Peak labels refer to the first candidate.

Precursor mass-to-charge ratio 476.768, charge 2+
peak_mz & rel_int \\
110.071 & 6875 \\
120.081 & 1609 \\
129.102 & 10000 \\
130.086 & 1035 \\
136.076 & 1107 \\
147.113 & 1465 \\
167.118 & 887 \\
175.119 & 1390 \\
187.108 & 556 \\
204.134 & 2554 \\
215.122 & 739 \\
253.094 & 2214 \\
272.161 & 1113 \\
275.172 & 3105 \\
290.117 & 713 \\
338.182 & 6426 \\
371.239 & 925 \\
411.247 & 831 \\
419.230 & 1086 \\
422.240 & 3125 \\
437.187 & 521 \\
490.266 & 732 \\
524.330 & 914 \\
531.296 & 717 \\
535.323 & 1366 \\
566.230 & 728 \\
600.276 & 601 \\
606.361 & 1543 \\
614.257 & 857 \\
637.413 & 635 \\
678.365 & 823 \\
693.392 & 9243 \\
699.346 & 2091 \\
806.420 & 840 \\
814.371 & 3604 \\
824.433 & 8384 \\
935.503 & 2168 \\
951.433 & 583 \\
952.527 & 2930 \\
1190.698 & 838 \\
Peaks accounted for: 120.081 [imm. F], 129.102 [y1-H2O], 130.086 [y1-NH3], 147.113 [y1], 187.108 [y2-NH3], 204.134 [y2], 272.161 [internal SAL], 275.172 [y3], 290.117 [internal MSA], 419.230 [internal SALF], 422.240 [y4], 531.296 [b5], 535.323 [y5], 606.361 [y6], 678.365 [b6], 693.392 [y7], 806.420 [b8], 824.433 [y8], 952.527 [precursor]
Call: KMSALFAGK
Confidence: confident
Modifications: none
Theoretical neutral mass: 951.5212 Da
Bond coverage: 8 of 8
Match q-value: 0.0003
Measured neutral mass: 951.521 Da
Stretches of unproven order: none
Probable co-eluting peptide: HDVFDYR, charge 2, m/z 476.22; its peaks: 175.119 [y1], 253.094 [b2], 338.182 [y2], 600.276 [y4], 614.257 [b5], 699.346 [y5], 814.371 [y6]

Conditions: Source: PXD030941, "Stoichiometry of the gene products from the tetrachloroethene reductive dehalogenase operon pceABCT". Protease used: trypsin. The experiment used Orbitrap Exploris 480 as its mass spectrometer.